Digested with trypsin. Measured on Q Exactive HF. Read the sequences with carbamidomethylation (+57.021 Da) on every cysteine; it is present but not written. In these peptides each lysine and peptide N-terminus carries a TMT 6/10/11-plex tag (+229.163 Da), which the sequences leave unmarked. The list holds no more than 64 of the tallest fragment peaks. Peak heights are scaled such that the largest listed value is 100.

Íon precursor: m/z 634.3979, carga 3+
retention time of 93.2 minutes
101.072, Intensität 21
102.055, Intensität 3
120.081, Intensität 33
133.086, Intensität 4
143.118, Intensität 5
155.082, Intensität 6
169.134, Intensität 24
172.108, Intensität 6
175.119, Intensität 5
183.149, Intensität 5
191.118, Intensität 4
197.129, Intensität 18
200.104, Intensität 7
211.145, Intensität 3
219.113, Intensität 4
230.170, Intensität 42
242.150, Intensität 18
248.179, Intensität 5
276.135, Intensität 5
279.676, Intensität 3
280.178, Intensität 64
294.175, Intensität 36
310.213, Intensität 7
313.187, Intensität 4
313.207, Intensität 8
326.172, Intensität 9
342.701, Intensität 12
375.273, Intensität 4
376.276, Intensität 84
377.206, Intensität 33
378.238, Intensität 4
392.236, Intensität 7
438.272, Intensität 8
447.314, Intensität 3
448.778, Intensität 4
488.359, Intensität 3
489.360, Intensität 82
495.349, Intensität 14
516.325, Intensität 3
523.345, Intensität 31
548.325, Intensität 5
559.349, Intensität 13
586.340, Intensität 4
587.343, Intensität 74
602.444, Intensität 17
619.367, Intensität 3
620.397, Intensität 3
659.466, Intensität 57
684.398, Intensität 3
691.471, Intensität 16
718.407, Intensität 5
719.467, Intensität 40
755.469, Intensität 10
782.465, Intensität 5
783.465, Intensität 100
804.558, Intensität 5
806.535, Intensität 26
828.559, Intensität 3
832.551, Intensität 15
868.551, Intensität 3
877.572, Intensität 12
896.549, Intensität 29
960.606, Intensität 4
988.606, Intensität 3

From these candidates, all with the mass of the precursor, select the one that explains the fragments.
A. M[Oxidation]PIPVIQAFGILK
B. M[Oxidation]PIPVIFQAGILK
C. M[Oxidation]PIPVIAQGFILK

Answer: A
Matched b and y fragment ions: 11 for A, 9 for B and 9 for C.

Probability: 99%
Explained peaks:
376.276  y(1)
489.360  y(2)
602.444  y(3)
659.466  y(4)
806.535  y(5)
877.572  y(6)
377.206  b(1)
587.343  b(3)
684.398  b(4)
783.465  b(5)
896.549  b(6)
988.606  y(7)-NH3
523.345  b(3)-CH4SO
620.397  b(4)-CH4SO
719.467  b(5)-CH4SO
832.551  b(6)-CH4SO
960.606  b(7)-CH4SO
559.349  a(3)
755.469  a(5)
868.551  a(6)
169.134  PV-CO internal
172.108  QA-CO internal
183.149  PI-CO internal
191.118  AF-CO internal
197.129  PV internal
200.104  QA internal
211.145  PI internal
219.113  AF internal
242.150  IQ internal
276.135  AFG internal
310.213  IPV internal
313.187  IQA internal
438.272  PVIQ internal
101.072  imm. Q
120.081  imm. F
230.170  whole tag